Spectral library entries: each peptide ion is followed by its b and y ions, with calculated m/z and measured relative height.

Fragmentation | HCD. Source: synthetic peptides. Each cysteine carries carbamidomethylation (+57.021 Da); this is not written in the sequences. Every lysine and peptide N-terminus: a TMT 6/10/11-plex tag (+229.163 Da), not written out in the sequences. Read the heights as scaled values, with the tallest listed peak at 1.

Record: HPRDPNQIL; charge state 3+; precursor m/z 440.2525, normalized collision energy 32
132.102/0.11[y1] 184.118/0.02[b1++] 245.186/0.03[y2] 310.695/0.01[b3++] 367.229/0.07[b1] 368.209/0.13[b4++] 416.735/0.02[b5++] 473.756/0.55[b6++] 537.786/1.00[b7++] 594.328/0.06[b8++]
946.506/0.02[b6] 1074.564/0.01[b7]

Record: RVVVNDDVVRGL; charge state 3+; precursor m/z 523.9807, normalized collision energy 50
132.102/0.18[y1] 189.123/0.09[y2] 193.639/0.95[b1++] 243.174/0.16[b2++] 292.708/0.12[b3++] 342.242/0.12[b4++] 345.224/0.18[y3] 386.271/0.28[b1] 399.263/0.19[b5++] 444.293/0.26[y4]
456.777/0.42[b6++] 485.340/0.08[b2] 514.290/1.00[b7++] 543.361/0.36[y5] 584.408/0.11[b3] 658.388/0.20[y6] 683.477/0.05[b4] 773.415/0.05[y7] 1027.573/0.13[b7]

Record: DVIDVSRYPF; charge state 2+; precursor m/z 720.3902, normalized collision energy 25
263.139/0.25[y2] 345.197/0.22[b1] 426.202/0.06[y3] 444.266/0.14[b2] 507.793/0.38[b7++] 557.350/0.08[b3] 589.324/0.43[b8++] 637.851/0.06[b9++] 672.377/1.00[b4] 768.404/0.73[y6]
771.445/0.10[b5] 883.431/0.10[y7] 996.515/0.07[y8] 1095.583/0.08[y9]

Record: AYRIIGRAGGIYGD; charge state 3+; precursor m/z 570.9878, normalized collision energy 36
134.045/0.81[y1] 191.066/1.00[y2] 301.207/0.11[b1] 310.690/0.89[b3++] 354.130/0.42[y3] 367.232/0.08[b4++] 464.271/0.11[b2] 622.875/0.25[b10++] 679.417/0.28[b11++] 760.949/0.17[b12++]
789.459/0.11[b13++] 865.416/0.17[y9] 978.500/0.17[y10] 1091.584/0.31[y11]

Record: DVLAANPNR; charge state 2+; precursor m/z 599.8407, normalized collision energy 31
175.119/0.72[y1] 345.197/0.78[b1] 386.215/0.23[y3] 444.266/0.51[b2] 500.258/0.12[y4] 557.350/0.47[b3] 571.295/0.21[y5] 628.387/0.58[b4] 642.332/0.40[y6] 699.424/0.62[b5]
755.416/0.47[y7] 813.467/1.00[b6] 854.484/0.56[y8] 1024.562/0.24[b8]

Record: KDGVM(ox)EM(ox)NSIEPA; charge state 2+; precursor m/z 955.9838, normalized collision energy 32
187.108/1.00[y2] 316.150/0.06[y3] 567.815/0.13[b6++] 587.428/0.12[b1] 641.333/0.09[b7++] 698.354/0.26[b8++] 702.455/0.43[b2] 741.870/0.66[b9++] 759.477/0.03[b3] 798.412/0.34[b10++]
858.545/0.09[b4] 862.934/0.66[b11++] 1005.580/0.03[b5] 1134.623/0.04[b6] 1595.817/0.01[b10] 1724.860/0.01[b11]

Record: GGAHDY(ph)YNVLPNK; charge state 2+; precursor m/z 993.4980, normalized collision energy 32
287.192/0.02[b1] 344.213/0.05[b2] 376.276/0.18[y1] 415.250/0.12[b3] 490.319/0.03[y2] 537.218/0.01[b7++] 552.309/0.10[b4] 587.371/1.00[y3] 594.240/0.07[b8++] 643.774/0.03[b9++]
667.336/0.24[b5] 700.456/0.22[y4] 786.376/0.01[y10++] 799.524/0.05[y5] 910.366/0.04[b6] 913.567/0.05[y6] 1073.429/0.03[b7] 1076.630/0.04[y7] 1187.472/0.08[b8] 1286.540/0.14[b9]
1319.660/0.10[y8] 1399.625/0.27[b10] 1434.687/0.03[y9] 1571.746/0.01[y10] 1610.720/0.02[b12]

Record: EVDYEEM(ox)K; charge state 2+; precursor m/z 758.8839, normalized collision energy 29
359.213/0.33[b1] 376.276/0.16[y1] 458.281/0.20[b2] 523.311/0.12[y2] 573.308/1.00[b3] 652.354/0.15[y3] 736.371/0.15[b4] 781.396/0.09[y4] 865.414/0.20[b5] 944.460/0.48[y5]
994.457/0.20[b6] 1059.487/0.13[y6] 1141.492/0.05[b7] 1158.555/0.12[y7]

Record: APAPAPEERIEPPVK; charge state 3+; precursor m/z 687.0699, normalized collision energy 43
286.702/0.07[y3++] 301.207/1.00[b1] 335.228/0.10[y4++] 376.276/0.51[y1] 398.260/0.13[b2] 469.297/0.31[b3] 475.344/0.08[y2] 534.342/0.06[y7++] 566.350/0.02[b4] 572.397/0.32[y3]
574.817/0.05[b9++] 598.864/0.09[y8++] 637.387/0.24[b5] 669.450/0.56[y4] 695.880/0.03[b11++] 711.911/0.05[y10++] 747.430/0.02[y11++] 795.956/0.08[y12++] 798.492/0.03[y5] 863.482/0.02[b7]
880.001/0.08[y14++] 911.576/0.02[y6] 992.525/0.02[b8] 1422.815/0.01[y10]

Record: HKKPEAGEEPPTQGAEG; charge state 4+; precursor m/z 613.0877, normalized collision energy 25
205.082/0.09[y2] 276.119/0.01[y3] 333.140/0.02[y4] 461.199/0.02[y5] 522.319/0.02[b8+++] 565.333/0.26[b9+++] 597.684/0.18[b10+++] 630.035/0.03[b11+++] 663.717/0.29[b12+++] 706.403/0.28[b13+++]
725.411/1.00[b14+++] 749.090/0.39[b15+++] 756.352/0.02[y8] 782.974/0.02[b8++] 847.496/0.17[b9++] 896.022/0.02[b10++] 995.072/0.04[b12++]

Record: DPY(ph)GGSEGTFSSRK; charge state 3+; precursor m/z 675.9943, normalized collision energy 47
310.208/0.02[y3++] 345.197/1.00[b1] 353.724/0.02[y4++] 376.276/0.23[y1] 427.258/0.02[y5++] 442.250/0.09[b2] 477.782/0.01[y6++] 506.293/0.05[y7++] 619.409/0.02[y3] 671.352/0.03[y11++]
685.280/0.03[b3] 706.441/0.02[y4] 742.301/0.02[b4] 799.323/0.04[b5] 841.393/0.02[y13++] 853.509/0.02[y5] 1011.578/0.02[y7] 1015.397/0.01[b7] 1341.696/0.03[y11]